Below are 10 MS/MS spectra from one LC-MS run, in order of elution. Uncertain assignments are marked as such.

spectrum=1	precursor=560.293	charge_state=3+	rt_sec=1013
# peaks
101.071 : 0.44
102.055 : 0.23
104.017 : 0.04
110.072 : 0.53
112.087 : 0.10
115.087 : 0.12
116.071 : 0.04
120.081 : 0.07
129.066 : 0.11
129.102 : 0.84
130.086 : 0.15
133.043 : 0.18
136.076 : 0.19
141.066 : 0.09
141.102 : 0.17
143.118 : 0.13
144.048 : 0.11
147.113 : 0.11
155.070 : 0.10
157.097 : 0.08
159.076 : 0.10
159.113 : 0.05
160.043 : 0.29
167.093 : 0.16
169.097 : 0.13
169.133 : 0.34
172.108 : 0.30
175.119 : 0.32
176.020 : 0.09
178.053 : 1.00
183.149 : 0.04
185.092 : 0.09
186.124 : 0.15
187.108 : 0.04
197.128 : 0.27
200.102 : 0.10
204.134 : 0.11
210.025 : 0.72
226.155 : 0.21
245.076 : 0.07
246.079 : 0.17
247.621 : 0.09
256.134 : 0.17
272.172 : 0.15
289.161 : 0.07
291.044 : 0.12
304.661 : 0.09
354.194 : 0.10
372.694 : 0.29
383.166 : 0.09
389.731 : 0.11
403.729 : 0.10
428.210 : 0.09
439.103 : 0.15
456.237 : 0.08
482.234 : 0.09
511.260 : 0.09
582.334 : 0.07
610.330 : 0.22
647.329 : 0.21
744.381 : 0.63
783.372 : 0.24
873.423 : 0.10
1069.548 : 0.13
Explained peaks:
102.06,imm. E
110.07,imm. H
112.09,imm. R-17
133.04,imm. C(cam)
175.12,y1
247.62,b4-17^2
256.13,b4^2
272.17,y2
354.19,b6^2
372.69,y6^2
383.17,STH[Carbamidomethyl] internal
403.73,b7^2
428.21,y7-18^2
482.23,STH[Carbamidomethyl]V internal
511.26,b4
582.33,a5
610.33,b5
647.33,y5
744.38,y6
873.42,y7
1069.55,y9
Possible identities:
- KSTH[Carbamidomethyl]VPVEPSC[Carbamidomethyl]KPR | 40%
- [Carbamidomethyl]-KSTHVPVEPSC[Carbamidomethyl]KPR | 25%
- K[Carbamidomethyl]STHVPVEPSC[Carbamidomethyl]KPR | 5%
Localization is not certain.

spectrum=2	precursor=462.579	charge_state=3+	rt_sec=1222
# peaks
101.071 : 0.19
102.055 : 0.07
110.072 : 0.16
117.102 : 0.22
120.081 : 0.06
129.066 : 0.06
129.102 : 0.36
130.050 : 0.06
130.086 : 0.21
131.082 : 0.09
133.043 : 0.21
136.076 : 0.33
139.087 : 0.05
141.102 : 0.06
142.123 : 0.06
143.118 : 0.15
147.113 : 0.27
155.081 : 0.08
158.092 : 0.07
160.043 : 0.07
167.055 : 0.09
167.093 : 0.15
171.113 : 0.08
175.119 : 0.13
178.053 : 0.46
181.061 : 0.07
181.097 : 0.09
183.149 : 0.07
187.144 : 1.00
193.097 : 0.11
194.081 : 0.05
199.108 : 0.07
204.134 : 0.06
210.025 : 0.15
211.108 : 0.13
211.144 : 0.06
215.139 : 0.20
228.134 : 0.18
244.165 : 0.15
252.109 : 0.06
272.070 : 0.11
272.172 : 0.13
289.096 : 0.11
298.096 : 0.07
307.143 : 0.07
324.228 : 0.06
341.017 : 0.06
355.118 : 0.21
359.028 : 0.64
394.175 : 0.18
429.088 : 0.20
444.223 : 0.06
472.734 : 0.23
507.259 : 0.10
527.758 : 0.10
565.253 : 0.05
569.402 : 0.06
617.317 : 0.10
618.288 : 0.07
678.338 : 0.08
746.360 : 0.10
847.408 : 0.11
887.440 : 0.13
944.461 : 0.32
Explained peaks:
101.07,imm. Q
102.06,imm. E
133.04,imm. C(cam)
158.09,y1-17
175.12,y1
187.14,a2
215.14,b2
272.17,y2
472.73,y7^2
527.76,y8-18^2
617.32,y4
746.36,y5
847.41,y6
944.46,y7
Possible identities:
- TIVQPTEC[Carbamidomethyl]K[Carbamidomethyl]PR | 70%

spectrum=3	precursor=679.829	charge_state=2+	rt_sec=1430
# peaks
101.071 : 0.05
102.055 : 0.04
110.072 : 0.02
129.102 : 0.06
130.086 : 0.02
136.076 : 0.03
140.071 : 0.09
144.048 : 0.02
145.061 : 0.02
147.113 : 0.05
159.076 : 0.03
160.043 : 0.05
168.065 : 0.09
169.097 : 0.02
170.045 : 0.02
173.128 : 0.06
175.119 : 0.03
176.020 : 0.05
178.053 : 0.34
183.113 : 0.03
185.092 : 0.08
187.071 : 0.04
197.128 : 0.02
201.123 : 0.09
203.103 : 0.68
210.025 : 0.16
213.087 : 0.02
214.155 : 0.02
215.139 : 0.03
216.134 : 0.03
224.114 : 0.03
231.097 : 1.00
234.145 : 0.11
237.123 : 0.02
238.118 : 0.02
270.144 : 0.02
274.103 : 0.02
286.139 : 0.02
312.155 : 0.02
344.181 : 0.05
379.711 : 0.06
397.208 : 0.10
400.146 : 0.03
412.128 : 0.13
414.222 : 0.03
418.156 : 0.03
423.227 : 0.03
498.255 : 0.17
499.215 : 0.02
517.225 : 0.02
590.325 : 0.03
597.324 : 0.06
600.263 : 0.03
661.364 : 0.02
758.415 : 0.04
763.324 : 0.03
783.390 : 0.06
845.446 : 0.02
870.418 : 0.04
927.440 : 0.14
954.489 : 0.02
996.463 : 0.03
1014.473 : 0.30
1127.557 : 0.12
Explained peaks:
102.06,imm. E
129.10,y1-18
130.09,y1-17
136.08,imm. Y
145.06,SG internal
147.11,y1
159.08,GE-28 internal
173.13,IS-28 internal
183.11,IS-18 internal
187.07,GE internal
201.12,IS internal
203.10,a2
213.09,b2-18
216.13,y2-18
231.10,b2
234.15,y2
274.10,SGE internal
286.14,GEV internal
344.18,b3
397.21,y3
498.26,y4
597.32,y5
783.39,y7
870.42,y8
927.44,y9
996.46,y10-18
1014.47,y10
1127.56,y11
Possible identities:
- TEISGSGEVTYSK at M+1 | 99%
PTMs: none | Cleavages seen: 10 of 12

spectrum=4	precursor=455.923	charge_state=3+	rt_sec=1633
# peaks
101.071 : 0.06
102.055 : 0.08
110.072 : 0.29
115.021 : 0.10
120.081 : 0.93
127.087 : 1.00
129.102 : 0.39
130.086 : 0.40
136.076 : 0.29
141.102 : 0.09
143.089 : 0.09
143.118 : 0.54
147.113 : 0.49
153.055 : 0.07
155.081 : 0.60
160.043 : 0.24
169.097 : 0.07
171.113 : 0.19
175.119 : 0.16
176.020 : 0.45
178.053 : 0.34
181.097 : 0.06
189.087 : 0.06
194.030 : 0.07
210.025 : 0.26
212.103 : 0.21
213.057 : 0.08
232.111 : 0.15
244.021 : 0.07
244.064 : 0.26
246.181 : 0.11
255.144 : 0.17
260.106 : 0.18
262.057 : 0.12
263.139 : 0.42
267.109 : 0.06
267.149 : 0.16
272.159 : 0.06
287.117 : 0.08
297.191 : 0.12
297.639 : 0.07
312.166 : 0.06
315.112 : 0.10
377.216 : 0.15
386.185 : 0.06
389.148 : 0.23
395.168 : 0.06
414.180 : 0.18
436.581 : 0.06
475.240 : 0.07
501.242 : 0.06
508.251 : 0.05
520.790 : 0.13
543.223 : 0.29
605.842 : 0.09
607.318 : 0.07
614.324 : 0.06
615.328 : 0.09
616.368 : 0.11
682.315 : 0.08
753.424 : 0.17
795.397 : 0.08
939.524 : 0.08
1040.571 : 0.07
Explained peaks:
101.07,imm. Q
102.06,imm. E
110.07,imm. H
127.09,a2
129.10,y1-18
130.09,y1-17
147.11,y1
155.08,b2
212.10,b3
246.18,y2
272.16,GIT internal
377.22,y6^2
395.17,HEQ internal
436.58,y12^3
508.25,HEQL internal
520.79,y9^2
605.84,y11^2
616.37,y5
753.42,y6
939.52,y8
1040.57,y9
Possible identities:
- GPGITSVHEQLVK at M+1 | 99%
PTMs: none | Cleavages seen: 9 of 12

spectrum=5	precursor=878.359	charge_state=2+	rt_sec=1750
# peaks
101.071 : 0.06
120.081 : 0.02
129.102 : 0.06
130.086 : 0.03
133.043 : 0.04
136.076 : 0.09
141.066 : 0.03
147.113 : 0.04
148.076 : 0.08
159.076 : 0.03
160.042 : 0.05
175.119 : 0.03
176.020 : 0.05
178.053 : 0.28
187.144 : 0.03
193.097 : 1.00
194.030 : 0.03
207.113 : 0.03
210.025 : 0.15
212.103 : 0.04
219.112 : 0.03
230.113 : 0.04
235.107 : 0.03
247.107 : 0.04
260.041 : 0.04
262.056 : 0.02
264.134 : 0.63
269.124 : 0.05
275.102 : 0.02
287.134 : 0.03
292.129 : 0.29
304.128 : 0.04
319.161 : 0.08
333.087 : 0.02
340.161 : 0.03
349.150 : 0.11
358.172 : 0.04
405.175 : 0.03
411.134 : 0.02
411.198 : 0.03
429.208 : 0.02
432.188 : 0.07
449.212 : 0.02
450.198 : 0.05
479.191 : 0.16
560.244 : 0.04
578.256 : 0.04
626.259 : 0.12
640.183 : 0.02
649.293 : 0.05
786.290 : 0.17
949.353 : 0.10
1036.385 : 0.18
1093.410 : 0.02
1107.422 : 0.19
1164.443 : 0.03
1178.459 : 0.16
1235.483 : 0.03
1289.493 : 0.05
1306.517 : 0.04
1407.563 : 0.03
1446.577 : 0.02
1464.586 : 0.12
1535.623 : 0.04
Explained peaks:
101.07,imm. Q
120.08,imm. F
129.10,y1-18
130.09,y1-17
133.04,imm. C(cam)
136.08,imm. Y
141.07,GT-18 internal
147.11,y1
159.08,GT internal
193.10,a1
212.10,TQ-18 internal
230.11,TQ internal
264.13,a2
269.12,GTQ-18 internal
287.13,GTQ internal
292.13,b2
319.16,y3
333.09,C[Carbamidomethyl]GD internal
349.15,b3
358.17,AGTQ internal
411.13,SYC[Carbamidomethyl] internal
432.19,b4-18
450.20,b4
479.19,y4
560.24,b5-18
578.26,b5
626.26,y5
649.29,b6
786.29,y6
949.35,y7
1036.39,y8
1107.42,y9
1178.46,y10
1289.49,y11-17
1306.52,y11
1407.56,y12
1446.58,y13-18
1464.59,y13
1535.62,y14
Possible identities:
- [Carbamidomethyl]-YAGTQAASYC[Carbamidomethyl]FC[Carbamidomethyl]GDK | 80%

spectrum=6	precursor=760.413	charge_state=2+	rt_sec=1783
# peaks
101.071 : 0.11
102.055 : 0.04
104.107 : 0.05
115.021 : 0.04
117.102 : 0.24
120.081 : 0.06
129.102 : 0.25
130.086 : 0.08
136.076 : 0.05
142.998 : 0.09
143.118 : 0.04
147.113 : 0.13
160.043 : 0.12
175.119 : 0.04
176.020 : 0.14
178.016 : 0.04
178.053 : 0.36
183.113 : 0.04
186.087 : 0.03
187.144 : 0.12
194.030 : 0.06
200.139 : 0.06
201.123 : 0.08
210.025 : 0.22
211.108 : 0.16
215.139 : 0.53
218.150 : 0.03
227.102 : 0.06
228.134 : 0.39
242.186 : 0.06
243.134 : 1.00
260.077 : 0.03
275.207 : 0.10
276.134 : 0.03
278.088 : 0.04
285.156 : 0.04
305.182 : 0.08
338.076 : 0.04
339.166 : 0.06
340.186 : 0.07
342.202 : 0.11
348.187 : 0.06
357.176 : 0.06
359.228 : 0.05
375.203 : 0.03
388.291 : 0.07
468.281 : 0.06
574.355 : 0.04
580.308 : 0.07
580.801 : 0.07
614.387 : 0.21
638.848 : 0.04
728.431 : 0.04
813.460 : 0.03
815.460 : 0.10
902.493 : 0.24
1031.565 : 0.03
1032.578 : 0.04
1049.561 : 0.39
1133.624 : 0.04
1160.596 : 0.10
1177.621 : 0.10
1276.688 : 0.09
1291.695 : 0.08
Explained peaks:
101.07,imm. Q
102.06,imm. E
120.08,imm. F
129.10,y1-18
130.09,y1-17
147.11,y1
200.14,VQ-28 internal
215.14,a2
227.10,PE internal
228.13,VQ internal
242.19,LK internal
243.13,b2
275.21,y2
276.13,QF internal
339.17,EVQ-18 internal
340.19,PEL internal
342.20,b3
357.18,EVQ internal
375.20,VQF internal
388.29,y3
468.28,PELK internal
580.31,y10-18^2
580.80,y10-17^2
614.39,y5
638.85,y11^2
728.43,y6
815.46,y7
902.49,y8
1049.56,y9
1160.60,y10-17
1177.62,y10
1276.69,y11
Possible identities:
- IEVQFSSNPELKK at M+1 | 99%
PTMs: none | Cleavages seen: 10 of 12

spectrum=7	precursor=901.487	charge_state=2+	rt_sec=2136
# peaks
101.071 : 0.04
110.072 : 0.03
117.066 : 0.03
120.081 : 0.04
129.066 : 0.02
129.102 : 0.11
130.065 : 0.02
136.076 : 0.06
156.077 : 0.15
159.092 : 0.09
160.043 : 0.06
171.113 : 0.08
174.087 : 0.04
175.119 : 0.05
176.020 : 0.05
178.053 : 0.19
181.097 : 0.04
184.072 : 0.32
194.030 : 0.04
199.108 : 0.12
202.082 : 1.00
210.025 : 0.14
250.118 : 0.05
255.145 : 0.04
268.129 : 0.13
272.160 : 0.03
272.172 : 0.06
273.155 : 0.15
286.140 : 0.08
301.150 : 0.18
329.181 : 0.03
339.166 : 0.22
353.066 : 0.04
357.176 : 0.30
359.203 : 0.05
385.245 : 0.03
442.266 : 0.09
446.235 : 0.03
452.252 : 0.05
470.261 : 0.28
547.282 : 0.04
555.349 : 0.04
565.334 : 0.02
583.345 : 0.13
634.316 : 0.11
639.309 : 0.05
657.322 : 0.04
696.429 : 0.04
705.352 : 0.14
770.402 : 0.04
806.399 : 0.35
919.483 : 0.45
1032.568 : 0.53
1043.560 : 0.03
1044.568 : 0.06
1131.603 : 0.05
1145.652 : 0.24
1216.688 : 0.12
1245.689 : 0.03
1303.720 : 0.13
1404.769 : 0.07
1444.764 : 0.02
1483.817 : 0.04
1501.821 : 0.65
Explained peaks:
117.07,a1
171.11,PT-28 internal
174.09,a2
175.12,y1
181.10,PT-18 internal
184.07,b2-18
199.11,PT internal
202.08,b2
255.15,y2-17
268.13,PTS-18 internal
272.16,SAI internal
272.17,y2
273.16,a3
286.14,PTS internal
301.15,b3
357.18,PTSA internal
359.20,y3
385.25,SAII internal
446.24,y4
470.26,PTSAI internal
547.28,y5
583.35,PTSAII internal
634.32,y6
639.31,b7-18
657.32,b7
705.35,y7
770.40,b8
806.40,y8
919.48,y9
1032.57,y10
1145.65,y11
1216.69,y12
1303.72,y13
1404.77,y14
1483.82,y15-18
1501.82,y15
Possible identities:
- [Carbamidomethyl]-SGVPTSAIIITASTSSPR | 75%

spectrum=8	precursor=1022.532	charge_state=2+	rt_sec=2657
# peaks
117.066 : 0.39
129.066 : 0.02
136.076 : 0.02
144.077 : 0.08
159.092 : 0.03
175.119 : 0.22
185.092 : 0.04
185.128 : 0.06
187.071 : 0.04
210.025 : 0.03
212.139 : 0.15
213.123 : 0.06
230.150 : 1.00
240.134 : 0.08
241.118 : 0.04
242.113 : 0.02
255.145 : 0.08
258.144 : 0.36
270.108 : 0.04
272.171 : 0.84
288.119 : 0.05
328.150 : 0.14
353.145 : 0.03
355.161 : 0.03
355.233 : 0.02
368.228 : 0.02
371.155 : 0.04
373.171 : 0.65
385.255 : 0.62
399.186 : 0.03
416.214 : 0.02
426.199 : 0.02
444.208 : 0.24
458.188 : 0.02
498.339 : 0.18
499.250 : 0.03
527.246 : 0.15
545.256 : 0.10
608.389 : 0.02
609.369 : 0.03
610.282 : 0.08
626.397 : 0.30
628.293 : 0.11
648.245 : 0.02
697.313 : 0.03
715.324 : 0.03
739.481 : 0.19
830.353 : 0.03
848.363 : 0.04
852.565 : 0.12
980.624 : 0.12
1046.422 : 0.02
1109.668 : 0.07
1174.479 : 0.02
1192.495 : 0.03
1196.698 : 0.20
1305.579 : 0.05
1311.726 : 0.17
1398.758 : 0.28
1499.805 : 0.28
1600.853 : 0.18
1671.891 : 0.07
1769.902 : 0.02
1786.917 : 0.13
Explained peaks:
117.07,a1
175.12,y1
187.07,DA internal
230.15,a2
240.13,b2-18
255.15,y2-17
258.14,b2
270.11,DAT-18 internal
272.17,y2
288.12,DAT internal
355.16,b3-18
355.23,QLL internal
368.23,y3-17
373.17,b3
385.26,y3
416.21,a4
426.20,b4-18
444.21,b4
498.34,y4
527.25,b5-18
545.26,b5
609.37,y5-17
626.40,y5
628.29,b6-18
715.32,b7-18
739.48,y6
830.35,b8-18
848.36,b8
852.57,y7
980.62,y8
1046.42,b10-18
1109.67,y9
1174.48,b11-18
1192.50,b11
1196.70,y10
1305.58,b12
1311.73,y11
1398.76,y12
1499.81,y13
1600.85,y14
1671.89,y15
1769.90,y16-17
1786.92,y16
Possible identities:
- [Carbamidomethyl]-SLDATTSDSEQLLQILPR | 60%

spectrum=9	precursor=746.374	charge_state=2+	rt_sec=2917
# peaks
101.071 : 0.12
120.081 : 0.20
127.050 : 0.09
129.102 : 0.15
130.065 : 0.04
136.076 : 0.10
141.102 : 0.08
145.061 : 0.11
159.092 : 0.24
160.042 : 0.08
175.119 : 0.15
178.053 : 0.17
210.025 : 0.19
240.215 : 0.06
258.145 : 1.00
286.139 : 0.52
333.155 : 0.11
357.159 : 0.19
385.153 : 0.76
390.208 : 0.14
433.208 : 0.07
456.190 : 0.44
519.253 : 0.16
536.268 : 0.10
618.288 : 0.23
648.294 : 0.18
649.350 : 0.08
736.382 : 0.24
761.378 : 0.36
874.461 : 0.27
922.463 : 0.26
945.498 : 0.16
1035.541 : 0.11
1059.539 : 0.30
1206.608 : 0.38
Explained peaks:
120.08,imm. F
145.06,a1
175.12,y1
258.15,a2
286.14,b2
333.16,FNA internal
390.21,y4
433.21,b3
519.25,y5
618.29,b5
648.29,y6
761.38,y7
874.46,y8
945.50,y9
1059.54,y10
1206.61,y11
Possible identities:
- [Carbamidomethyl]-DLFNALLEESAGR | 55%
- D[Carbamidomethyl]LFNALLEESAGR | 10%
Localization is not certain.

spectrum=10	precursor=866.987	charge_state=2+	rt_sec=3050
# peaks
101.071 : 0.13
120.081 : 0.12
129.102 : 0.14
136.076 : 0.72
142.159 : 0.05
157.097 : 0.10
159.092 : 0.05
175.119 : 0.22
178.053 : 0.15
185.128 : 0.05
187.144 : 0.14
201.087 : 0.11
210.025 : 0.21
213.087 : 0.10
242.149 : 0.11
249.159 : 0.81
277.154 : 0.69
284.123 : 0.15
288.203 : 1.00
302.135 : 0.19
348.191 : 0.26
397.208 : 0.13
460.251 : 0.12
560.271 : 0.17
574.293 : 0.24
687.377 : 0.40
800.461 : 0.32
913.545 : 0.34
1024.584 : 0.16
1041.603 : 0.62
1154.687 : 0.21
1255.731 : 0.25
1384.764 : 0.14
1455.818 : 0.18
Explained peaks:
101.07,imm. Q
136.08,imm. Y
175.12,y1
185.13,LA internal
201.09,AE internal
242.15,IQ internal
249.16,a2
277.15,b2
284.12,AET-18 internal
288.20,y2
302.14,AET internal
348.19,b3
460.25,y4
560.27,b5-18
574.29,y5
687.38,y6
800.46,y7
913.55,y8
1024.58,y9-17
1041.60,y9
1154.69,y10
1255.73,y11
1384.76,y12
1455.82,y13
Possible identities:
- YLAETIQLILNGDIR at M+1 | 99%
PTMs: none | Cleavages seen: 12 of 14

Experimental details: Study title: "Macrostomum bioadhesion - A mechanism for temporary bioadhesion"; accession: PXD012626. The sample was taken from Macrostomum lignano. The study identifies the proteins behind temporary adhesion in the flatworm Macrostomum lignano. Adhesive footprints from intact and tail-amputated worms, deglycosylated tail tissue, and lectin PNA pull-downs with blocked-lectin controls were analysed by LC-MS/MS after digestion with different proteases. Sample details: strain: DV1; material: adhesive footprints. The proteins underwent trypsin digestion. Which instrument and fragmentation? Q Exactive and HCD.